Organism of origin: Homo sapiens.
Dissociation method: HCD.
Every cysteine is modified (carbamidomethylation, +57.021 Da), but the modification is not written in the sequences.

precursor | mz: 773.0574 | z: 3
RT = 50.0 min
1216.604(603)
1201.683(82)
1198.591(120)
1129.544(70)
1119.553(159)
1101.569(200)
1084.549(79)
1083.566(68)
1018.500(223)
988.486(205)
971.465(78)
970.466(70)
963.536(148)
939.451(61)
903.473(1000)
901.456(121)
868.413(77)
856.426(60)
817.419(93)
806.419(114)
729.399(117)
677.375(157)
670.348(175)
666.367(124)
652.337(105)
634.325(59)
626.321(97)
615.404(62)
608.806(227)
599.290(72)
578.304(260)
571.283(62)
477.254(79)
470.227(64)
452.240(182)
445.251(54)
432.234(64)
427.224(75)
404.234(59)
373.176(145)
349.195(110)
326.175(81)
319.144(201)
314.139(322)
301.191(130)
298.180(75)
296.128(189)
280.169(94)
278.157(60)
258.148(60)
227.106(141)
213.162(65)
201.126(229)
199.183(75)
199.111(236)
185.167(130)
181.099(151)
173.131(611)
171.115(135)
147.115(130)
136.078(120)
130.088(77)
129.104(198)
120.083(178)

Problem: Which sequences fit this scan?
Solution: SIGDPTVFGNLPTDPEVTQAMK 99%

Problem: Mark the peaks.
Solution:
immonium F	120.083
y1-18	129.104
y1-17	130.088
y1	147.115
int. IG	171.115
a2	173.131
int. PT-18	181.099
int. PT	199.111
b2	201.126
int. PE	227.106
b3	258.148
y2	278.157
int. PTV-18	280.169
int. DPT-18	296.128
int. PTV	298.180
int. DPT	314.139
int. FGN	319.144
int. PEV	326.175
y3	349.195
b4	373.176
int. LPTD	427.224
int. PTVF	445.251
y8^2+	452.240
b5	470.227
y4	477.254
b6	571.283
y5	578.304
y11^2+	608.806
int. PEVTQA	626.321
b7-18	652.337
b7	670.348
y6	677.375
y7	806.419
b8	817.419
b9-18	856.426
y8	903.473
b10-17	971.465
b10	988.486
y9	1018.500
b11-18	1083.566
b11-17	1084.549
b11	1101.569
y10	1119.553
y11-18	1198.591
y11	1216.604

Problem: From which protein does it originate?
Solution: Tyrosine aminotransferase (TAT, P17735), residues 77 to 98.

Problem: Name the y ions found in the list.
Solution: y1, y2, y3, y4, y5, y6, y7, y8, y9, y10 and y11.

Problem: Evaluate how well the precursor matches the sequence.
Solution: The theoretical value, m/z 773.0509, yields a relative error of +8.5 ppm.